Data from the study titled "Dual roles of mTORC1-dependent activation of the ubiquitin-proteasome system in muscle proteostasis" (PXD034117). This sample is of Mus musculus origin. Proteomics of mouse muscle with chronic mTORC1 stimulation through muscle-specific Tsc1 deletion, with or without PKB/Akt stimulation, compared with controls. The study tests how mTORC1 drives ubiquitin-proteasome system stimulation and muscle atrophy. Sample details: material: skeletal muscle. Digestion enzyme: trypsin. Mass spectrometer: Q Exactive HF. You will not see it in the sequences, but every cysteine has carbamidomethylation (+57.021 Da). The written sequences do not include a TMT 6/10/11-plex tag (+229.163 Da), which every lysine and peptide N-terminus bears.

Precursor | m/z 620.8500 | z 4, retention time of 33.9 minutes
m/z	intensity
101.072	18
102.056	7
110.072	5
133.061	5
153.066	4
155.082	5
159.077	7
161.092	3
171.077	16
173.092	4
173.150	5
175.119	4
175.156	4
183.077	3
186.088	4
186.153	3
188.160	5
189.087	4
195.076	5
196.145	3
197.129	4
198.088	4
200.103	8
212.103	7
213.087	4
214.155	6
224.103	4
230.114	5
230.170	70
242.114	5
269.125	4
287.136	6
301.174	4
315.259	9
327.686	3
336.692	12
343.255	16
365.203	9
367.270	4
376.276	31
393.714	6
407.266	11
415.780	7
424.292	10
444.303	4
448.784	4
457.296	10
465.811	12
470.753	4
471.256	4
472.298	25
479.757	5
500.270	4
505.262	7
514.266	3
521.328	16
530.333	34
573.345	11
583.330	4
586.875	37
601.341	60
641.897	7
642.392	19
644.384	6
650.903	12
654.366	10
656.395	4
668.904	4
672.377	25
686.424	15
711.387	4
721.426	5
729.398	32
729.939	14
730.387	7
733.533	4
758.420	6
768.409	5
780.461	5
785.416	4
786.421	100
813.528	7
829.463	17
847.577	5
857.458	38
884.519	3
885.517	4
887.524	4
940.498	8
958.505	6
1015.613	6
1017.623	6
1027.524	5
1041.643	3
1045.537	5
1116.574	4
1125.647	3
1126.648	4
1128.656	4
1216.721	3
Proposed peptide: LEEAGGATSAQIEM[Oxidation]NKK
Match confidence: secure
Close rivals: n/a
Modifications: oxidation on M14; Calculated monoisotopic mass: 2479.3561 Da; Precursor error: +6.0 ppm; Bond coverage: 13 of 16; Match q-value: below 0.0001; Observed mass: 2479.371 Da
Assigned peaks: imm Q = 101.072, imm E = 102.056, AT-H2O internal = 155.082, SA internal = 159.077, TS-CO internal = 161.092, TS-H2O internal = 171.077, AT internal = 173.092, AGG internal = 186.088, TS internal = 189.087, AQ internal = 200.103, GAT-H2O internal = 212.103, GAT internal = 230.114, tag ion = 230.170, SAQ-H2O internal = 269.125, SAQ internal = 287.136, a1 = 315.259, b1 = 343.255, y2++ = 367.270, y1 = 376.276, y3-NH3++ = 415.780, y3++ = 424.292, a2 = 444.303, b2 = 472.298, a3 = 573.345, b3-H2O = 583.330, b3 = 601.341, a4 = 644.384, b4-H2O = 654.366, b4 = 672.377, b5-H2O = 711.387, b5 = 729.398, y2 = 733.533, a6 = 758.420, b6-H2O = 768.409, b6 = 786.421, a7 = 829.463, y3 = 847.577, b7 = 857.458, b8-H2O = 940.498, b8 = 958.505, b9-H2O = 1027.524, b9 = 1045.537, b10 = 1116.574